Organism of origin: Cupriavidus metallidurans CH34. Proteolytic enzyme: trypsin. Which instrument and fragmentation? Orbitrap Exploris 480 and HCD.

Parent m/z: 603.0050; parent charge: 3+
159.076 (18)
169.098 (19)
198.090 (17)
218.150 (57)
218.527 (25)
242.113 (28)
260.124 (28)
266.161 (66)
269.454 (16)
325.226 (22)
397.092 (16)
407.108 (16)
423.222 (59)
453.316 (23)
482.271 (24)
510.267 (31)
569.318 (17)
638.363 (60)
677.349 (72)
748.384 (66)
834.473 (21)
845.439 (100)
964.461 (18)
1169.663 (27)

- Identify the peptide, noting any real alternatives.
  {"TGTLHKPVKPAGATTEAK": "99%"}

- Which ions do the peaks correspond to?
  - 159.08: b2
- 169.10: internal PA
- 218.15: y2
- 242.11: b3-H2O
- 260.12: b3
- 266.16: internal HK
- 325.23: internal KPV
- 423.22: y9²⁺
- 453.32: internal KPVK
- 482.27: a5
- 510.27: b5
- 638.36: b6
- 677.35: y7
- 748.38: y8
- 845.44: y9
- 1169.66: y12